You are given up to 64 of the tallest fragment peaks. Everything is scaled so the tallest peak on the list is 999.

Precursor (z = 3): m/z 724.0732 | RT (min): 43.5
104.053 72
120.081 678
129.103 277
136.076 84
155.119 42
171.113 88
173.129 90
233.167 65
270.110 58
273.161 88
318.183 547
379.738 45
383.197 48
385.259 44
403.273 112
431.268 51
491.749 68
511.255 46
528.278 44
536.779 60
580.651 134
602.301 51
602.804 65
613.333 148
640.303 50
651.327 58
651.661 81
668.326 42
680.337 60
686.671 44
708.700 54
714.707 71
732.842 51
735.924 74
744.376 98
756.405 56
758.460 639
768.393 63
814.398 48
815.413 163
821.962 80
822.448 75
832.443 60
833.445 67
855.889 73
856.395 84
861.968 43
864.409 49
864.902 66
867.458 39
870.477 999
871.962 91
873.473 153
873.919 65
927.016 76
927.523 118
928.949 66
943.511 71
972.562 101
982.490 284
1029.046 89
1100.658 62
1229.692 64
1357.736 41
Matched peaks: {"385.26": "y3 +RPL", "758.46": "y6 +PYL", "379.74": "y6(2+)", "873.47": "y7 +D", "972.56": "y8 +V", "1100.66": "y9 +K", "1229.69": "y10 +E", "1357.74": "y11 +Q", "735.92": "y12(2+) +L", "821.96": "y14(2+) +GD", "870.48": "y15(2+) +P", "927.02": "y16(2+) +L", "1029.05": "y18(2+) +GF", "171.11": "b2 +LG", "318.18": "b3 +F", "431.27": "b4 +L", "861.97": "y15-17(2+)", "403.27": "a4", "270.11": "PGD internal", "383.20": "LPGD internal", "511.26": "PGDLQ internal", "120.08": "Imm-F", "136.08": "Imm-Y", "927.52": "y16(2+) isotope"}
Sequence: LGFLPGDLQEKVDPYLRPL
Certainty: 99%
Mods: none | Monoisotopic mass: 2169.1834 Da | Explained intensity: 57% | Cleavages seen: 13 of 18 | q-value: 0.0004 | Observed mass: 2169.198 Da | Specificity: one end was not made by the enzyme | Order not fixed by the main ion series: G6-D7, P14-L16, R17-L19

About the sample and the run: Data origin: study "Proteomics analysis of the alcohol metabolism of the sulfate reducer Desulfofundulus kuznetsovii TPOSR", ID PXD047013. Source organism: Desulfofundulus sp. TPOSR. Sample details: strain: TPOSR (DSM 110707); genome: GCF_011393055.1; material: cells; treatment: methanol (20 mM) as electron donor; time: mid-exponential phase. enzyme=trypsin. Measured on Orbitrap Exploris 480 (HCD).